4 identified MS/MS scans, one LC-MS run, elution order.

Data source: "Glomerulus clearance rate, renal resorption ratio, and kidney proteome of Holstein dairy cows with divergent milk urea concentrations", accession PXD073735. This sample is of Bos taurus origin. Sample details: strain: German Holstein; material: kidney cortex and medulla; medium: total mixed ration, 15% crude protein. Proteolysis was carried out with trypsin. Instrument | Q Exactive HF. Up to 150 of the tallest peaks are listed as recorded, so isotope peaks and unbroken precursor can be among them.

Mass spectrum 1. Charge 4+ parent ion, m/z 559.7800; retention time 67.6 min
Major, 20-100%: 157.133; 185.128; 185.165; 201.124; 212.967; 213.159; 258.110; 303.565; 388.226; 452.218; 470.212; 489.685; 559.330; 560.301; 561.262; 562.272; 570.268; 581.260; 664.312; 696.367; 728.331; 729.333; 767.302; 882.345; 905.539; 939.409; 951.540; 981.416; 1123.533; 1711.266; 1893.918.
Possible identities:
* LAPRPQSEEDLSALFEASM(+15.99)K at M+1	probable, 90%
Share of listed intensity explained: 31%
Residues the ladder does not order: L1-A2, P3-D10, L11-L14, A17-K20
Peaks accounted for: 157.133 a2, 185.128 b2, 452.218 y4, 581.260 y5, 728.331 y6, 729.333 y6 iso1, 1123.533 b10

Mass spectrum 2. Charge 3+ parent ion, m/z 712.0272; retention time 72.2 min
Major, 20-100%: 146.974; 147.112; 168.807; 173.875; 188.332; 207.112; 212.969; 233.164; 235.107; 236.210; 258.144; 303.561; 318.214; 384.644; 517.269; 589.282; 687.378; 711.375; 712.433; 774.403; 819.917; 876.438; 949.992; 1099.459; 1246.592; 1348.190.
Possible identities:
* SFFIALGHDEEISGINGAQK at M+1	probable, 90%
Share of listed intensity explained: 49%
Residues the ladder does not order: S1-F2, A5-E11, G14-I15, N16-Q19
Peaks accounted for: 147.112 y1, 207.112 a2, 235.107 b2, 258.144 y2-NH3, 517.269 y5, 687.378 y7, 774.403 y8, 819.917 y16++, 876.438 y17++, 949.992 y18++, 1246.592 b11

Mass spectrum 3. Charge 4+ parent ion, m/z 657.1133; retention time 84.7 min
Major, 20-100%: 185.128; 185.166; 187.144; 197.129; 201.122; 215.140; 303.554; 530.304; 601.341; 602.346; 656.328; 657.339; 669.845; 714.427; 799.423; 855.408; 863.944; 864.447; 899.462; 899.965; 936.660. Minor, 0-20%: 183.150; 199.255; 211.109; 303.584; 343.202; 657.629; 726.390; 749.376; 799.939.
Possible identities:
* AEVQHQLHVAVGSLQEAILAQVQR at M+1	probable, 90%
Share of listed intensity explained: 48%
Residues the ladder does not order: A1-Q15, Q21-R24
Peaks accounted for: 185.128 AI internal, 201.122 SL internal, 530.304 y4, 601.341 y5, 602.346 y5 iso1, 669.845 b13-H2O++, 714.427 y6, 726.390 b14-H2O++, 799.423 b15++, 863.944 b16++, 864.447 b16++ iso1, 899.462 b17++, 899.965 b17++ iso1

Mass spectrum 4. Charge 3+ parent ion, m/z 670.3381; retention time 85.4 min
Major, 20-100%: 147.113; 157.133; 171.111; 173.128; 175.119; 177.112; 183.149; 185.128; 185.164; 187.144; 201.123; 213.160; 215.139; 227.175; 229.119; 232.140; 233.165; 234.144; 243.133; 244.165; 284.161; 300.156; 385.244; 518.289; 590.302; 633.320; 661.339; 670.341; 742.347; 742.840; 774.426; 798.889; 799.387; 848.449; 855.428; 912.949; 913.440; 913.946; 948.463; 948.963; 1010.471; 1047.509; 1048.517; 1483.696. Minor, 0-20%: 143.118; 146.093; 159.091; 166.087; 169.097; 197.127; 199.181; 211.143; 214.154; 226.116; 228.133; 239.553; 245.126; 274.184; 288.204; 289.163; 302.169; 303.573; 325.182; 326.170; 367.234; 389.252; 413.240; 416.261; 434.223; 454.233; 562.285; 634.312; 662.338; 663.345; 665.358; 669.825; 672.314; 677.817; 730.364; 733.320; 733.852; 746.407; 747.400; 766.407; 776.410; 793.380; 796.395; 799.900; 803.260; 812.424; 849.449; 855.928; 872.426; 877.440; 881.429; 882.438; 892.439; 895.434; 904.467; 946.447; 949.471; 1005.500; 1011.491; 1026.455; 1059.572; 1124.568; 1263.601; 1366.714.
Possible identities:
* LADLLEQSLEELAQAESK with a sodium ion in place of a proton (+21.982 Da); the site is not settled	probable, 90%
Peaks accounted for: 147.113 y1, 157.133 a2, 185.128 b2, 234.144 y2, 300.156 b3, 385.244 a4, 413.240 b4, 434.223 y4, 562.285 y5, 633.320 y6, 670.341 parent+++, 677.817 y12++, 742.347 y13++, 746.407 y7, 766.407 b7-NH3, 798.889 y14++, 799.387 y14++ iso1, 855.428 y15++, 855.928 y15++ iso1, 912.949 y16++, 948.463 y17++, 948.963 y17++ iso1, 949.471 y17++ iso2, 1026.455 y9, 1263.601 b11, 1483.696 y13